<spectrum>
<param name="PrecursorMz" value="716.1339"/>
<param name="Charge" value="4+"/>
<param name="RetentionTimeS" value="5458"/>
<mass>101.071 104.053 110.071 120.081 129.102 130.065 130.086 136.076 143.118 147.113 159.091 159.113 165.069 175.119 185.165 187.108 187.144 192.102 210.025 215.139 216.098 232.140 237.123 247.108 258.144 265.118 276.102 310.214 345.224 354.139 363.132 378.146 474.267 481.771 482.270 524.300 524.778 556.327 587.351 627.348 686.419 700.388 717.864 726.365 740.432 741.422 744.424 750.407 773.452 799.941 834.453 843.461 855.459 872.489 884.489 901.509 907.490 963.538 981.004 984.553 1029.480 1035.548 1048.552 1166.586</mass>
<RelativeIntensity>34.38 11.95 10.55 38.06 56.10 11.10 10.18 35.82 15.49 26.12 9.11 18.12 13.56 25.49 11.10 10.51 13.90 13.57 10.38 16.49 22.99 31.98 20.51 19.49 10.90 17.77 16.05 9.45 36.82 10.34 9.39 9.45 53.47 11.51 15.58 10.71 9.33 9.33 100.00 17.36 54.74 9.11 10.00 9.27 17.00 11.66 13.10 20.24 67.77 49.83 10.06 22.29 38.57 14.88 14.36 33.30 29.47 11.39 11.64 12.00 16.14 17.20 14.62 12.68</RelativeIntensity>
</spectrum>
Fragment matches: 175.119 is y1 | 232.140 is y2 | 345.224 is y3 | 474.267 is y4 | 587.351 is y5 | 686.419 is y6 | 773.452 is y7 | 901.509 is y8 | 1048.552 is y9 | 524.778 is y9^2 | 627.348 is b5 | 740.432 is b6 | 855.459 is b7 | 556.327 is b9^2 | 750.407 is b13^2 | 799.941 is b14^2 | 843.461 is b15^2 | 907.490 is b16^2 | 981.004 is b17^2 | 884.489 is y8-NH3 | 984.553 is y9-CH4SO | 120.081 is b2-NH3^2 | 834.453 is b15-H2O^2 | 159.113 is internal VS-CO | 187.108 is internal VS | 216.098 is internal SQ | 258.144 is internal SAV | 276.102 is internal QM(+15.99) | 363.132 is internal SQM(+15.99) | 101.071 is imm(Q) | 104.053 is imm(M)
Possible peptides:
- VREELIDKKTESAVSQM(+15.99)QSVIELGR: near certain
PTMs: oxidation on M17; Calculated monoisotopic mass: 2860.4964 Da; Mass error: +3.5 ppm; Protein: Isoleucine--tRNA ligase, cytoplasmic (IARS1, P41252); Taxon: Homo sapiens; Stretches of unproven order: V1-L5, T10-A13

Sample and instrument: Species: Homo sapiens. The sample: strain: primary erythroid progenitor (CFU-E) cells; material: whole cell lysate; clinical group: healthy donor; treatment: unstimulated, growth factor deprived; method: label-free LC-MS/MS, Q Exactive. The digest was prepared with trypsin. Ion dissociation was performed by HCD.